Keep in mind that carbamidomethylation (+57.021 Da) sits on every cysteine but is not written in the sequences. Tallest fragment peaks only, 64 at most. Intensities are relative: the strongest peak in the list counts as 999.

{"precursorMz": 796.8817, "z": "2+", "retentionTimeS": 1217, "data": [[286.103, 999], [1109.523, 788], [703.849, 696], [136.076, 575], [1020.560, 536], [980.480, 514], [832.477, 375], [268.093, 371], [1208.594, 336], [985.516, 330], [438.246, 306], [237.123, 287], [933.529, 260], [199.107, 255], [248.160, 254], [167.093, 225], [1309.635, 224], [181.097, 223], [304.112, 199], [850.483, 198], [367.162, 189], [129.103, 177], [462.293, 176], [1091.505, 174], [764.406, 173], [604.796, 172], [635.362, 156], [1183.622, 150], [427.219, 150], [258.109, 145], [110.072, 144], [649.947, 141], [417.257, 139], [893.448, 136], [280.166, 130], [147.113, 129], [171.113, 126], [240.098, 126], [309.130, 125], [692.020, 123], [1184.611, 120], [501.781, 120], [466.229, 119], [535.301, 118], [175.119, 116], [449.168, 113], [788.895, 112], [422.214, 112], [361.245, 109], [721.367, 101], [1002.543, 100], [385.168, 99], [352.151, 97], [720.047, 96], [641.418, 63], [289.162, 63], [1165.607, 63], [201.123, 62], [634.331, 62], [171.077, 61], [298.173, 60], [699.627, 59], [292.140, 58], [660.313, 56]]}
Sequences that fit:
1) ADPTVESEEAFKNR [99%]
PTMs: none | Error: +0.6 ppm | Matched intensity: 34% | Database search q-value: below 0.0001 | Protein's organism: Homo sapiens | Observed mass: 1591.749 Da
Fragment ions: y9+ (1109.523) | y12++ (703.849) | y8+ (980.480) | y10+ (1208.594) | y11+ (1309.635) | b4-H2O+ (367.162) | y9-H2O+ (1091.505) | y6+ (764.406) | y10++ (604.796) | y5+ (635.362) | internal-PTVE (427.219) | y3+ (417.257) | y7+ (893.448) | internal-PTV-H2O (280.166) | b5-H2O+ (466.229) | y1+ (175.119) | b4+ (385.168) | y2+ (289.162) | internal-PTV (298.173)

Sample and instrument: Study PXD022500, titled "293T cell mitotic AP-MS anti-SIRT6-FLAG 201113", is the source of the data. Species: Homo sapiens. Paclitaxel-arrested 293T cells lysed, anti-FLAG immunoprecipitation, SDS-PAGE, in-gel tryptic digestion; nano-LC C18 120 min gradient, Q Exactive HF-X DDA, ion trap CID MS/MS; Sequest HT/Proteome Discoverer and SAINT scoring. Conditions of this sample: strain: HEK293T; material: cells; treatment: paclitaxel (mitotic arrest); time: mitosis; medium: DMEM with 10% fetal bovine serum; extract: anti-FLAG immunoprecipitation, in-gel digest. Digestion of the proteins employed trypsin. Ions fragmented via HCD.